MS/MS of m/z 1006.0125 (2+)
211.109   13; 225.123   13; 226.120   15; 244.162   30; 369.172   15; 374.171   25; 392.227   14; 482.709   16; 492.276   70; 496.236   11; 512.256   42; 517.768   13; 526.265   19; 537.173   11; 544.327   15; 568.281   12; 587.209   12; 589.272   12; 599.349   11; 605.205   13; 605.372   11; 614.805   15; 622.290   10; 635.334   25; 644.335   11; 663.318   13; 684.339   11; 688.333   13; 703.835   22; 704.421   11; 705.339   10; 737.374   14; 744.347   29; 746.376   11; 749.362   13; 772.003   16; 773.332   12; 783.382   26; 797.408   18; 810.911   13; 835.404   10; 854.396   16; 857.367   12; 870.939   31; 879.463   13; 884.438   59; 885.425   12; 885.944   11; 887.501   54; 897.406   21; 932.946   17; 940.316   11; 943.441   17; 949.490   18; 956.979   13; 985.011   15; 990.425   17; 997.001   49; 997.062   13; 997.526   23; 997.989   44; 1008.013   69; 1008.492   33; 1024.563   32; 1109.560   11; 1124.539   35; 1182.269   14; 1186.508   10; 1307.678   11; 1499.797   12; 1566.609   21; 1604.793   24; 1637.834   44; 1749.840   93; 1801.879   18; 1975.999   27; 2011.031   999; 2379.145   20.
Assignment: VQFHTC[Carbamidomethyl]TIHGPQLTFPK - 0.99
PTMs: carbamidomethylation on C6 | Molecular formula: C92H139N25O24S | Cleavages seen: 9 of 16 | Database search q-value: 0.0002 | From protein: Tensin-2 (TNS2, Q63HR2) | Residues: 384-400 | Taxon: Homo sapiens | Order taken from the database: V1-H4, T5-C6, T7-I8, G10-Q12
Explained peaks:
b2-NH3+	211.11
y2+	244.16
y4+	492.28
b4+	512.26
y5+	605.37
b12++	703.84
b6+	773.33
b14++	810.91
b7-NH3+	857.37
b15++	884.44
y8+	887.50
b16++	932.95
precursor-H2O++	997.00
y9+	1024.56
b9+	1124.54
y13+	1499.80
b15-H2O+	1749.84
precursor+	2011.03

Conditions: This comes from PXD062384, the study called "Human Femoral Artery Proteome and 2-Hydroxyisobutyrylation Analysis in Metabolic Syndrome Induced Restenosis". Sample from Homo sapiens. Digestion was done with trypsin. Instrument of acquisition: timsTOF Pro. Where isotope peaks gave a fragment's charge, it was converted to its singly charged m/z.